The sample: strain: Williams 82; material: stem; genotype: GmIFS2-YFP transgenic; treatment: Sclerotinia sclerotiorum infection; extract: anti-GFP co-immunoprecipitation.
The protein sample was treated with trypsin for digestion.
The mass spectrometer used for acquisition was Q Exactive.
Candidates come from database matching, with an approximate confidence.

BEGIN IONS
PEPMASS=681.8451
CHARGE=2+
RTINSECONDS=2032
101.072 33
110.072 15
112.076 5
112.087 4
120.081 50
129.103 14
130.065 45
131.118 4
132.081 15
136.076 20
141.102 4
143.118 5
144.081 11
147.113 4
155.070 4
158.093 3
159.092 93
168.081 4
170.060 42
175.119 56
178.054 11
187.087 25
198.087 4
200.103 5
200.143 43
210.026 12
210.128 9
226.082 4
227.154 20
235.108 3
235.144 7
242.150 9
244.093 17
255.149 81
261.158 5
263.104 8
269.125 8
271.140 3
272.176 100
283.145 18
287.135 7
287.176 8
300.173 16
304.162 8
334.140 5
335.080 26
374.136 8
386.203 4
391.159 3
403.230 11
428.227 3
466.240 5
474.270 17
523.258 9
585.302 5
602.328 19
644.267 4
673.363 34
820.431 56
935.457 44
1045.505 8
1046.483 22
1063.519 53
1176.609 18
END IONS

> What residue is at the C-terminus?
R = arginine.

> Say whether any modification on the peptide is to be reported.
None.

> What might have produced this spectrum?
1. WLQDFAQAVER [0.99]

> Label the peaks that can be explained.
ion	m/z
y1	175.119
y2	304.162
y3	403.230
y4	474.270
y5	602.328
y6	673.363
y7	820.431
y8	935.457
y9	1063.519
y10	1176.609
b2	300.173
b3	428.227
y1-NH3	158.093
y2-NH3	287.135
y3-NH3	386.203
y5-NH3	585.302
y9-H2O	1045.505
y9-NH3	1046.483
y9-H2O++	523.258
a2	272.176
int AQ	200.103
int DF-CO	235.108
int LQ	242.150
int QD	244.093
int DF	263.104
int AQA	271.140
int DFA	334.140
int QDF	391.159
imm(Q)	101.072
imm(R-NH3)	112.087
imm(F)	120.081
imm(W)	159.092

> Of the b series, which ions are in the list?
b2 and b3.

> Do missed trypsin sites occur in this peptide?
Zero missed sites.

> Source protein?
Sieve element occlusion f (SEOf, E2FKH7), residues 501 to 511.